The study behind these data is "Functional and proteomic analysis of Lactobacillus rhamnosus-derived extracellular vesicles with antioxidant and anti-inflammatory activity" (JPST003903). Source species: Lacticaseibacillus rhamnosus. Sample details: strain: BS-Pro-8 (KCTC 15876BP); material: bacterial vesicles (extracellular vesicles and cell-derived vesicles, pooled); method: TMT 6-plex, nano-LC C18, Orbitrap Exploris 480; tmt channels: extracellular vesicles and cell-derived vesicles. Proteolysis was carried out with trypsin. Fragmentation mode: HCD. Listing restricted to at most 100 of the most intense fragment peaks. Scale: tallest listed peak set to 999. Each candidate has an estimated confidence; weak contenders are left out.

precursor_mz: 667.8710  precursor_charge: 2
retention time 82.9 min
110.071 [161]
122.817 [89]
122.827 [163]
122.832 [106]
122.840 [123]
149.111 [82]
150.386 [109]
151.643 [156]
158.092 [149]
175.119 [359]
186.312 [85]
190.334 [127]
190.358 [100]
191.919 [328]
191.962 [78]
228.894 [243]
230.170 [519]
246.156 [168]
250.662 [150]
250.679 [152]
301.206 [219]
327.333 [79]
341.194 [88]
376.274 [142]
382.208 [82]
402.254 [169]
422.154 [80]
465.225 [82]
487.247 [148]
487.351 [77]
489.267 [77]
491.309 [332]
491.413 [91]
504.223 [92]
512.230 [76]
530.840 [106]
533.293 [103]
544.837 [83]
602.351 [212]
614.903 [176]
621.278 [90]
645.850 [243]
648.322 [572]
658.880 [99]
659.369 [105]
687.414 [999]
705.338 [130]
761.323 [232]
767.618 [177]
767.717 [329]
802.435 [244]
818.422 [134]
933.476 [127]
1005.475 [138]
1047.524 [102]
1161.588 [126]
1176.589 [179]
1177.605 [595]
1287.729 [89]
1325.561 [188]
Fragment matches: 175.119: y(1), 687.414: y(6), 802.435: y(7), 933.476: y(8), 301.206: b(1), 402.254: b(2), 533.293: b(3), 648.322: b(4), 705.338: b(5), 818.422: b(6), 1047.524: b(8), 158.092: y(1)-NH3, 230.170: cleaved tag
ID: [TMT6plex]-ATMDGLTQLR
Confidence: high
Modifications: a TMT 6/10/11-plex tag on the N-terminus | Calculated monoisotopic mass: 1333.7227 Da | Cleavages seen: 8 of 9 | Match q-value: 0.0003 | Protein: Small ribosomal subunit protein uS5 (rpsE, A0A2A5L336) | Protein positions: 140-149 | Protein's organism: Lacticaseibacillus rhamnosus | Precursor neutral mass: 1333.727 Da